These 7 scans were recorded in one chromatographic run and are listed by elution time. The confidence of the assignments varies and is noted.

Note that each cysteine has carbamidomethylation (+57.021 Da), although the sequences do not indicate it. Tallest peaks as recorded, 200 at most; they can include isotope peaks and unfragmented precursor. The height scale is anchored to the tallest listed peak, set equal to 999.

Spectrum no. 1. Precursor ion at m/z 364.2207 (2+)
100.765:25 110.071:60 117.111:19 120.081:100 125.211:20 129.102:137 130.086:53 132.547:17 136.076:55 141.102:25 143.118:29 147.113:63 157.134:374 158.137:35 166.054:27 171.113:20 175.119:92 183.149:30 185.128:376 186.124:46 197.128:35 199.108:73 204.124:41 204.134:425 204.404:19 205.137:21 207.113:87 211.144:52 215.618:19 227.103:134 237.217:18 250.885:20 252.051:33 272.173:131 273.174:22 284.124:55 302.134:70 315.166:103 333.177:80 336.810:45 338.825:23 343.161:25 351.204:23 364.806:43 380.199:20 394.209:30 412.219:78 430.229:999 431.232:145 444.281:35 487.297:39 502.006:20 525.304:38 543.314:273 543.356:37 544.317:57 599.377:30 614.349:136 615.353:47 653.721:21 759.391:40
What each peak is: 129.102 y1-H2O | 130.086 y1-NH3 | 147.113 y1 | 157.134 a2 | 158.137 a2 13C | 183.149 int(IP-CO) | 185.128 b2 | 186.124 y2-H2O | 199.108 int(PE-CO) | 204.134 y2 | 205.137 y2 13C | 211.144 int(IP) | 215.618 y4++ | 227.103 int(PE) | 284.124 int(PEG) | 315.166 y3-H2O | 333.177 y3 | 412.219 y4-H2O | 430.229 y4 | 431.232 y4 13C | 525.304 y5-H2O | 543.314 y5 | 544.317 y5 13C | 614.349 y6 | 615.353 y6 13C
Interpretation: LAIPEGK
ID confidence: 95%
Molecular formula: C33H58N8O10; Calculated monoisotopic mass: 726.4276 Da

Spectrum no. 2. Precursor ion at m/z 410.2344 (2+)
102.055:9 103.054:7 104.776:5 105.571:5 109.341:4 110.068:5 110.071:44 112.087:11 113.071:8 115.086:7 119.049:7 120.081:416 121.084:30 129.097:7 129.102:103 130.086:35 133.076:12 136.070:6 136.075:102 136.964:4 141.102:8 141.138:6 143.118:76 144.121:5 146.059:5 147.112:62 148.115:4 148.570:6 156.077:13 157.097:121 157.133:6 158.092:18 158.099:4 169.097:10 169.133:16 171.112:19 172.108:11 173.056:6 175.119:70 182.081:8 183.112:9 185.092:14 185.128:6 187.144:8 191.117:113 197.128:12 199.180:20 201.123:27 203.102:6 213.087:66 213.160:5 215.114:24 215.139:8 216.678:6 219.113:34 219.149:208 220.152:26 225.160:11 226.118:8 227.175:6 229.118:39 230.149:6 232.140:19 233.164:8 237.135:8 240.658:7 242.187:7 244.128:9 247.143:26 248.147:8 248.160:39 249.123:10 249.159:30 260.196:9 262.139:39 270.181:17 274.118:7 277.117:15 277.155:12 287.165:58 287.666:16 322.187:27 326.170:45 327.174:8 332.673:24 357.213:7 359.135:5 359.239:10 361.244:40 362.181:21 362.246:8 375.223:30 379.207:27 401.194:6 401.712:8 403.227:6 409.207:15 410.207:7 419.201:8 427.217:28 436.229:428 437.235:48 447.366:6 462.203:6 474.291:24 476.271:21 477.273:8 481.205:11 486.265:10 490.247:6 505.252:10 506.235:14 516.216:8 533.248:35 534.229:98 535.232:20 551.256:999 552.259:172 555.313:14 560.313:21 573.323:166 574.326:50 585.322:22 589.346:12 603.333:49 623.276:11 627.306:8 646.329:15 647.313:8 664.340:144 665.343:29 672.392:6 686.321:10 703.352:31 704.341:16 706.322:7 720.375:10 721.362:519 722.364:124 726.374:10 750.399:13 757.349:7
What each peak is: 120.081 imm F | 121.084 imm F 13C | 129.102 y1-H2O | 130.086 y1-NH3 | 147.112 y1 | 148.115 y1 13C | 219.149 a2 | 220.152 a2 13C | 230.149 y2-H2O | 247.143 b2 | 248.147 b2 13C | 248.160 y2 | 287.165 y5++ | 287.666 y5++ 13C | 326.170 int(PDL) | 327.174 int(PDL) 13C | 361.244 y3 | 362.246 y3 13C | 427.217 int(PDLT) | 476.271 y4 | 477.273 y4 13C | 555.313 y5-H2O | 573.323 y5 | 574.326 y5 13C | 672.392 y6
Interpretation: FVPDLTK
ID confidence: 75%

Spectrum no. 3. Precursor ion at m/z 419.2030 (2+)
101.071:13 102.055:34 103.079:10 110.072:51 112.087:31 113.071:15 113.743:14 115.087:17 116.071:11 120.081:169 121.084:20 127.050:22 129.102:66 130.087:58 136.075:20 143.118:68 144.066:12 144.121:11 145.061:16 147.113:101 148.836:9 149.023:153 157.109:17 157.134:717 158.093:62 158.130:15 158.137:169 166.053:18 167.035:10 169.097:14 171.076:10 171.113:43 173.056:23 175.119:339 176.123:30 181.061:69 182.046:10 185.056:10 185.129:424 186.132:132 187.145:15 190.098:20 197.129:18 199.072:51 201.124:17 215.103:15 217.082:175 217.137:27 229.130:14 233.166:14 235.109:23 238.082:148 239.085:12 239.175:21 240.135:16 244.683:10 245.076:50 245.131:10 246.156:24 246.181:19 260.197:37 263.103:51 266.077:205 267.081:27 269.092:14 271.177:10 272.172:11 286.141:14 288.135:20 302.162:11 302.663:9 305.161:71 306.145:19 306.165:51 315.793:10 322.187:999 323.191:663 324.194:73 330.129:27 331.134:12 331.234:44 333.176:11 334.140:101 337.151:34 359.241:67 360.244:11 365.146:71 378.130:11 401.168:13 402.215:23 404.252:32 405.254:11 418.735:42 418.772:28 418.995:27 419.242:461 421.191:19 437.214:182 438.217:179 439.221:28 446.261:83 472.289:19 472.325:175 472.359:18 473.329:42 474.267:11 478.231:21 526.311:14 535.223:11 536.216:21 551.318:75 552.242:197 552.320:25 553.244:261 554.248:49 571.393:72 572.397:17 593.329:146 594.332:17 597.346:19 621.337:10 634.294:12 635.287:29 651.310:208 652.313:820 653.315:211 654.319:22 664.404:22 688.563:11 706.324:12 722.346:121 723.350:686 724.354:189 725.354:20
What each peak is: 102.055 imm E | 120.081 imm F | 121.084 imm F 13C | 129.102 y1-H2O | 130.087 y1-NH3 | 147.113 y1 | 217.082 a2 | 245.076 b2 | 260.197 y2 | 331.234 y3 | 446.261 y4 | 593.329 y5 | 594.332 y5 13C
Interpretation: DEFDALK
ID confidence: 75%

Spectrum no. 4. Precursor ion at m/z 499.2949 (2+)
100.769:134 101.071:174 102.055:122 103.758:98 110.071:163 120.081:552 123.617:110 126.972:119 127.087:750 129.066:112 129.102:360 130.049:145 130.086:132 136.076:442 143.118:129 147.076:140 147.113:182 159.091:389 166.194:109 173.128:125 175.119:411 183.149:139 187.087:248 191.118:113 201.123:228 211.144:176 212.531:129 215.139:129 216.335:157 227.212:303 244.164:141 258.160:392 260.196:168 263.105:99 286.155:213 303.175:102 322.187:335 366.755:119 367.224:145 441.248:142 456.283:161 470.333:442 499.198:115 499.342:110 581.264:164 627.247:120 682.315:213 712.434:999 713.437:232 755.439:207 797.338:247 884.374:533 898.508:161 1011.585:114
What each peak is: 129.102 y1-H2O | 130.086 y1-NH3 | 147.113 y1 | 159.091 imm W | 258.160 a2 | 260.196 y2 | 286.155 b2 | 441.248 y8-NH3++ | 470.333 y4 | 712.434 y7 | 713.437 y7 13C | 898.508 y8
Interpretation: VWGANPILK
ID confidence: 85%
Molecular formula: C48H76N12O11; Calculated monoisotopic mass: 996.5757 Da

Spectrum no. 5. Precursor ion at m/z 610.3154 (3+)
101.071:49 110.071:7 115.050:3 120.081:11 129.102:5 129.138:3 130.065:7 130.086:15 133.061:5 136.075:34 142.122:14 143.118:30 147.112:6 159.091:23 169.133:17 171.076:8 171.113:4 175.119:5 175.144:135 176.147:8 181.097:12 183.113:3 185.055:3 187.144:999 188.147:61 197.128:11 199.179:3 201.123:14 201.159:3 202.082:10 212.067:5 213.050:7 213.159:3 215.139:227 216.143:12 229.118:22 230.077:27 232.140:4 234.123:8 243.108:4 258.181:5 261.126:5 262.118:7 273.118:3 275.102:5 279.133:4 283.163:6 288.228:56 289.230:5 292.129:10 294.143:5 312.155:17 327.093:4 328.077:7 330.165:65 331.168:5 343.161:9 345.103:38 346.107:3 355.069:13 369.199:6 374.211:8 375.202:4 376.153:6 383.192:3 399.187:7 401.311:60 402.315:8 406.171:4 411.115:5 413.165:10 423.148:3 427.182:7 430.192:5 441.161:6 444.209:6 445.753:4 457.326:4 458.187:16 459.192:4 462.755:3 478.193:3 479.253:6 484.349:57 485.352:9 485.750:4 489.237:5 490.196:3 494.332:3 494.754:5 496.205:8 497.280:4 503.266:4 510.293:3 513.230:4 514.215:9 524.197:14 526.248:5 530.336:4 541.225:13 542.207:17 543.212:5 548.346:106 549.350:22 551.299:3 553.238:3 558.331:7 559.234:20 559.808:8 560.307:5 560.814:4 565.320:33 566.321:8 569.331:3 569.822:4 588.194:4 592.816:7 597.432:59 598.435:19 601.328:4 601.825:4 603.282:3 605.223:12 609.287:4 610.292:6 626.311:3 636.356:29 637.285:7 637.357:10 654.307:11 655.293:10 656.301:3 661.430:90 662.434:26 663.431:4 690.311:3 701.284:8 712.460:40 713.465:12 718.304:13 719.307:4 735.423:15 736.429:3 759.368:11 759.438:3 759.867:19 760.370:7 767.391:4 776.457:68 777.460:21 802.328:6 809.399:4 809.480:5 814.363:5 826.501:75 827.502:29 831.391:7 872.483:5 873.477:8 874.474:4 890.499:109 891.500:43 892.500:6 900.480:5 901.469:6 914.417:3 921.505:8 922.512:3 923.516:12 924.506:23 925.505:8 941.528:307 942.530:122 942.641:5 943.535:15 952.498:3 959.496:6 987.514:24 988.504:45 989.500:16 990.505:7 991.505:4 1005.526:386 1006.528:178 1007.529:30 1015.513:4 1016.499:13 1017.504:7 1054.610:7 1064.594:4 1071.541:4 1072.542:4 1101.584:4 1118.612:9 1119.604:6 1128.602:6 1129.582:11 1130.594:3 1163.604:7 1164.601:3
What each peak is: 101.071 imm Q | 110.071 imm H | 120.081 imm F | 136.075 imm Y | 159.091 imm W | 175.119 y1 | 232.140 y2 | 275.102 b2-NH3 | 283.163 y5++ | 292.129 b2 | 369.199 y3 | 406.171 b3 | 553.238 b4 | 565.320 y5 | 566.321 y5 13C | 636.356 y6 | 637.357 y6 13C | 735.423 y7 | 736.429 y7 13C | 921.505 y8 | 922.512 y8 13C | 1163.604 y11 | 1164.601 y11 13C
Interpretation: YQNFIGGQWVAPVHGR
ID confidence: 55%

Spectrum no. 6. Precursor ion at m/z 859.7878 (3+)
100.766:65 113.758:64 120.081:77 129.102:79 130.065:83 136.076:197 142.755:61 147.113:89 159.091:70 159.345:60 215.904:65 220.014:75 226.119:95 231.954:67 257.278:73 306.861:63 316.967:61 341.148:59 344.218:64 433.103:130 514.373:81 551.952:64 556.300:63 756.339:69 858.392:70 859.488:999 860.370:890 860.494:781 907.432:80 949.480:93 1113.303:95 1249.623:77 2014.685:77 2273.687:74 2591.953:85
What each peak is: no assignments
Interpretation: no confident match

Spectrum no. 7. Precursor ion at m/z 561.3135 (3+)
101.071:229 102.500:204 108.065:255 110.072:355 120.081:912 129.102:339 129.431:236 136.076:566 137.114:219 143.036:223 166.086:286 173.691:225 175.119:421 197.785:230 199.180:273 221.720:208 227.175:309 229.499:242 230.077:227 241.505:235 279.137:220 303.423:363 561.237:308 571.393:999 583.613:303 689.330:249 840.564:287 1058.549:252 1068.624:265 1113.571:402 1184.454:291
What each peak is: no assignments
Interpretation: unidentified

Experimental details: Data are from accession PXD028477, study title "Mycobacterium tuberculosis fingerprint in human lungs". The study covers Homo sapiens and Mycobacterium tuberculosis H37Rv. Sample conditions: material: exhaled breath condensate; extract: total protein, trypsin digest. Enzymatic digestion was performed using trypsin. The measurements were made on Q Exactive HF-X.